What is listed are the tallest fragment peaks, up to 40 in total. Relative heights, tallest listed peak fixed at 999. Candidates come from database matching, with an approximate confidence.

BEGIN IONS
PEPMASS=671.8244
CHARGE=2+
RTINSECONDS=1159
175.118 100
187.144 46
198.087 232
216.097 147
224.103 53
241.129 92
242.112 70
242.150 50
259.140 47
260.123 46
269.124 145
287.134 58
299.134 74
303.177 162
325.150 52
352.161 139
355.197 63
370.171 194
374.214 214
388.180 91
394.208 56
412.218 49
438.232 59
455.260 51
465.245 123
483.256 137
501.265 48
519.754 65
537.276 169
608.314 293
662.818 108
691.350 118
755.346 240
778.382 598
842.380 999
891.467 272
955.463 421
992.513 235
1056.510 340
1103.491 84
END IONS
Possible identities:
1. AGSATLSM[Oxidation]AYAGAR (almost certain, 99%)
Formula: C55H91N17O20S
Calculated monoisotopic mass: 1341.6347 Da
Error: -0.3 ppm
Protein: Malate dehydrogenase, mitochondrial (MDH2, P40926)
Observed mass: 1341.634 Da
Order not shown by the fragments: A1-S3, G12-A13
Matched peaks:
* 175.118 = y_1
* 198.087 = b_3-H2O
* 216.097 = b_3
* 242.112 = internal SAT-H2O
* 259.140 = a_4
* 260.123 = internal SAT
* 269.124 = b_4-H2O
* 287.134 = b_4
* 303.177 = y_3
* 370.171 = b_5-H2O
* 374.214 = y_4
* 388.180 = b_5
* 483.256 = b_6-H2O
* 501.265 = b_6
* 519.754 = y_10-H2O^2+
* 537.276 = y_5
* 608.314 = y_6
* 662.818 = p-H2O^2+
* 691.350 = y_7-CH4SO
* 755.346 = y_7
* 778.382 = y_8-CH4SO
* 842.380 = y_8
* 891.467 = y_9-CH4SO
* 955.463 = y_9
* 992.513 = y_10-CH4SO
* 1056.510 = y_10

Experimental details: Material from Homo sapiens was analysed. Sample details: run type: fraction series; strain: Jurkat; material: cell lysate; extract: ubiquitinated peptides (COFRADIC enrichment); method: Q Exactive. Ions fragmented via HCD.